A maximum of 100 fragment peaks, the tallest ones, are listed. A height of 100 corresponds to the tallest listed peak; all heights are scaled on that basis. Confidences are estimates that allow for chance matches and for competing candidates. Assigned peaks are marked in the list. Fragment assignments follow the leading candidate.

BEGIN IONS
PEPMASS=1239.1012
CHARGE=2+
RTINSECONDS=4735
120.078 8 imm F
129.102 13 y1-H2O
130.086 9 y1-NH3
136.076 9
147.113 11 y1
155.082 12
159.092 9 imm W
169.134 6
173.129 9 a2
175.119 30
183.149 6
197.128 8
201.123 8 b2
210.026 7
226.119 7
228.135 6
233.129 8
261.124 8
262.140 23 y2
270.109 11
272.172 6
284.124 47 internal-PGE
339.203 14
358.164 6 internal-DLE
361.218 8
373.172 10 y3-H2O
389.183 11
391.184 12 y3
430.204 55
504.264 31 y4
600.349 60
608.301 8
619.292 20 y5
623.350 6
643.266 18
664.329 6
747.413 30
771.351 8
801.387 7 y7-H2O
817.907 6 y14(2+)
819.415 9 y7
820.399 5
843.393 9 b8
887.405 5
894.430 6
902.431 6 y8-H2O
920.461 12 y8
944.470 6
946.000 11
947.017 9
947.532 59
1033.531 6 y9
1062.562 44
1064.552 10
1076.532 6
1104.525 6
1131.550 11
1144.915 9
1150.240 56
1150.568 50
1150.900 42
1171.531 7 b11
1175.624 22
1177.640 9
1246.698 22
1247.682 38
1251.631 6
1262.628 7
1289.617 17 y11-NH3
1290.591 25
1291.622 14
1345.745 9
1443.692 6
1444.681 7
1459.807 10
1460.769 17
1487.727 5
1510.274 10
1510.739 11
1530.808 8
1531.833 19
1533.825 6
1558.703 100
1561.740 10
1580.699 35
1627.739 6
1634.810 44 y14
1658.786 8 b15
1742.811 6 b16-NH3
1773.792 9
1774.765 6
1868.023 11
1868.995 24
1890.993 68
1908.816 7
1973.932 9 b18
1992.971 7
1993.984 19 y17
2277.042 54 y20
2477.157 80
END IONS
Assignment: SLPGEPFN[Deamidated]GRDWSLTTVDLEN[Deamidated]K (high, 98%)
Mods: deamidation on N8 and deamidation on N21
Chemical formula: C109H165N27O39
Precursor error: +4.9 ppm
Matched intensity: 25%
Bond coverage: 12 of 21
Protein match: Nitric-oxide reductase (MELA_02434, A0A564ZL33)
Position in protein: 277-298
Taxon: Candidatus Methylomirabilis
Neutral mass: 2476.188 Da
Residues whose order the peaks leave open: S1-L2, P3-E5, P6-N8, G9-D11, W12-S13, T16-V17

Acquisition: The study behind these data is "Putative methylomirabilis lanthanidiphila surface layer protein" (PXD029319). Organism of origin: Candidatus Methylomirabilis lanthanidiphila. Proteolysis: trypsin. Instrument = Q Exactive.